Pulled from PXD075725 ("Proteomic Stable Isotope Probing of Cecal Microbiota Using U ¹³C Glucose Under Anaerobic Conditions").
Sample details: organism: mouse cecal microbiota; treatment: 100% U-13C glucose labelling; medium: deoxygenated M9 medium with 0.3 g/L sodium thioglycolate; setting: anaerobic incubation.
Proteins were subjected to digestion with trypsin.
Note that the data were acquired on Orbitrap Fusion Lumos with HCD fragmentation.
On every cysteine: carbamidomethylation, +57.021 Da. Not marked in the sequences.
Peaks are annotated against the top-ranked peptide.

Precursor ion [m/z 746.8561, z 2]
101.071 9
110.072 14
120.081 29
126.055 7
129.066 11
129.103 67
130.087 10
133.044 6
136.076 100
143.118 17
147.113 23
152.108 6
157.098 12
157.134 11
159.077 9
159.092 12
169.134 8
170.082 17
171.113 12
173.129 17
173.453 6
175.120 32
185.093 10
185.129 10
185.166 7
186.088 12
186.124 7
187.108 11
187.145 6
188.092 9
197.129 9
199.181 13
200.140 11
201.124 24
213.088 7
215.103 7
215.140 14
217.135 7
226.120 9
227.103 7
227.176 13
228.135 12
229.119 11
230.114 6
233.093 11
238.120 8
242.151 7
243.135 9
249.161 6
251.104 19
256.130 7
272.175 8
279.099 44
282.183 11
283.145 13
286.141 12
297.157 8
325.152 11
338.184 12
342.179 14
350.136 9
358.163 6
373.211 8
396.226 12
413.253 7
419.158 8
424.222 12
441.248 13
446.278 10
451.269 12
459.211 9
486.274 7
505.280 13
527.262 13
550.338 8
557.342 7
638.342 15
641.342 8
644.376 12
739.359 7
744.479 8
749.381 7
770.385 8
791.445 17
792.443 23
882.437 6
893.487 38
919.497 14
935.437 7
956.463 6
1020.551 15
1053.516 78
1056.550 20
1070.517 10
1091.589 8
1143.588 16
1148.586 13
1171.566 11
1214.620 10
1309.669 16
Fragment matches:
| m/z | ion |
|---|---|
| 175.120 | y1 |
| 338.184 | y2 |
| 451.269 | y3 |
| 550.338 | y4 |
| 792.443 | y6 |
| 893.487 | y7 |
| 1056.550 | y8 |
| 1143.588 | y9 |
| 1214.620 | y10 |
| 279.099 | b2 |
| 350.136 | b3 |
| 419.158 | b4-H2O |
| 251.104 | a2 |
| 101.071 | immonium Q |
| 136.076 | immonium Y |
Best candidate: YDASYTNQVLYR, 0.99
Mods: none
Formula: C67H97N17O22
Precursor mass error: -1.2 ppm
Share of listed intensity explained: 26%
Cleavages seen: 9 of 11
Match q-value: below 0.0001
Precursor neutral mass: 1491.698 Da
Order not fixed by the main ion series: Y1-D2, N7-Q8
Likely interfering peptide: GVANVPWEGNPTPR [z=2] - b2 157.098, b3 228.135, y2 272.175, b4 342.179, b5 441.248, y6 641.342, y7 770.385, y8 956.463, y9 1053.516